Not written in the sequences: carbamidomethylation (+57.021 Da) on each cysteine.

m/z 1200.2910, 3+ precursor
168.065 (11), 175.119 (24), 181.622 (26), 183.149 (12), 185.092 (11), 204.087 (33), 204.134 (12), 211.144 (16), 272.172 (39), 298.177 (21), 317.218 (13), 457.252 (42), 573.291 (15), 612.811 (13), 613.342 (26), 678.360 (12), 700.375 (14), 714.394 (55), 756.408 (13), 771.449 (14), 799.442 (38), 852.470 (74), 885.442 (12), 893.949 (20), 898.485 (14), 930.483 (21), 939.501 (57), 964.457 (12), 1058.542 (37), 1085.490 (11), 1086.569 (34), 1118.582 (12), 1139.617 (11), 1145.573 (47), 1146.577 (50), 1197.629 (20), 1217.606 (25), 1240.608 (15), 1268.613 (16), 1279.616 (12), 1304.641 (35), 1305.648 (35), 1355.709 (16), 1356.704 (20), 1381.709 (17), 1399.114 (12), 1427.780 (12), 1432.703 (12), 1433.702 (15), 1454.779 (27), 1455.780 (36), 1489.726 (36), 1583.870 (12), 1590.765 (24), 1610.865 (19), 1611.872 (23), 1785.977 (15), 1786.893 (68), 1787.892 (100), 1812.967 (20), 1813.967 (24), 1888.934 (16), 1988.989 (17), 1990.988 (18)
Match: RQTNISVMQSPLVGVTTPVTGQSMFSPANIGQPR
Probability correct: 99%
Lower-ranked matches: none
PTMs: none; Elemental formula: C154H256N46O49S2; Precursor error: +3.2 ppm; Bond coverage: 22 of 33; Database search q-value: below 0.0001; Neutral mass: 3597.851 Da
Fragment assignments:
168.065 11 n/a
175.119 24 y(1)
181.622 26 n/a
183.149 12 internal PL-CO
185.092 11 internal SP
204.087 33 n/a
204.134 12 n/a
211.144 16 internal PL
272.172 39 y(2)
298.177 21 internal SPL
317.218 13 n/a
457.252 42 y(4)
573.291 15 b(10)++
612.811 13 b(11)-H2O++
613.342 26 b(5)
678.360 12 b(12)++
700.375 14 b(6)
714.394 55 n/a
756.408 13 b(14)++
771.449 14 a(7)
799.442 38 b(7)
852.470 74 y(8)
885.442 12 y(17)-NH3++
893.949 20 y(17)++
898.485 14 n/a
930.483 21 b(8)
939.501 57 y(9)
964.457 12 n/a
1058.542 37 b(9)
1085.490 11 n/a
1086.569 34 y(10)
1118.582 12 n/a
1139.617 11 n/a
1145.573 47 b(10)
1146.577 50 b(10) iso1
1197.629 20 n/a
1217.606 25 y(11)
1240.608 15 n/a
1268.613 16 n/a
1279.616 12 n/a
1304.641 35 y(12)
1305.648 35 y(12) iso1
1355.709 16 b(12)
1356.704 20 b(12) iso1
1381.709 17 n/a
1399.114 12 n/a
1427.780 12 n/a
1432.703 12 y(13)
1433.702 15 y(13) iso1
1454.779 27 b(13)
1455.780 36 b(13) iso1
1489.726 36 y(14)
1583.870 12 n/a
1590.765 24 y(15)
1610.865 19 b(15)
1611.872 23 b(15) iso1
1785.977 15 n/a
1786.893 68 y(17)
1787.892 100 y(17) iso1
1812.967 20 b(17)
1813.967 24 b(17) iso1
1888.934 16 n/a
1988.989 17 y(19)
1990.988 18 n/a

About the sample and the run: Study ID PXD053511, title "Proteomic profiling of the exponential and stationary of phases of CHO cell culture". Species of origin: Cricetulus griseus. Conditions of this sample: strain: CHO-K1GS (non-antibody producing); material: cell pellet; medium: CD FortiCHO with 4 mM L-glutamine; treatment: cycloheximide before harvest; dose: 100 µg/ml for 5 min; time: 96 h (exponential phase). Enzyme: trypsin. The instrument was Orbitrap Eclipse, and the fragmentation method was HCD.